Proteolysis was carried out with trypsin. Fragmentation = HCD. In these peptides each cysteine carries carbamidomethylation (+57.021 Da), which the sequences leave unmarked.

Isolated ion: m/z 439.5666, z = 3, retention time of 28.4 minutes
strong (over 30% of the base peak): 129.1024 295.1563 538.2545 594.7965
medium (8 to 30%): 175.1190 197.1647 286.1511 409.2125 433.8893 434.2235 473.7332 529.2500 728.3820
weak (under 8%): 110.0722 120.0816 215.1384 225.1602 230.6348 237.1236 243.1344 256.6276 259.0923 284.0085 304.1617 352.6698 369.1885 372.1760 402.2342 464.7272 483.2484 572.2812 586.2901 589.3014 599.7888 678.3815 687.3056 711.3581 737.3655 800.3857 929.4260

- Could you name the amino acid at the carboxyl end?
  R, arginine.

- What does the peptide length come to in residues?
  10 residues long.

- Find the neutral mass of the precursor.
  Mass (neutral) 1315.678 Da, computed as (m/z − 1.00728) × 3.

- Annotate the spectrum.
  175.1190 y(1), 215.1384 int IE-CO, 225.1602 b(2)-NH3, 230.6348 y(3)++, 243.1344 int IE, 259.0923 int EE, 286.1511 y(2)-H2O, 295.1563 y(4)++, 304.1617 y(2), 352.6698 y(5)++, 372.1760 int IEE, 409.2125 y(6)++, 433.8893 p-NH3+++, 434.2235 p-NH3+++ iso1, 464.7272 y(7)-H2O++, 473.7332 y(7)++, 483.2484 b(4)-NH3, 529.2500 y(8)-H2O++, 538.2545 y(8)++, 572.2812 y(4)-NH3, 589.3014 y(4), 594.7965 y(9)++, 687.3056 y(5)-NH3, 711.3581 b(6)-NH3, 728.3820 b(6), 800.3857 y(6)-NH3, 929.4260 y(7)-NH3

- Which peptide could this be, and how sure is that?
  1) KIEELDERER, high

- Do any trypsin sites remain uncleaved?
  After K1 and R8; 2 in total.

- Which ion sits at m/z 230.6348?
  Peak at m/z 230.6348, assigned y(3)++: the last 3 residues (RER), charge 2+.

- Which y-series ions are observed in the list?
  y1, y2, y3, y4, y5, y6, y7, y8 and y9.

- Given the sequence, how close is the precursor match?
  Calculated m/z: 439.5650; error: +3.6 ppm.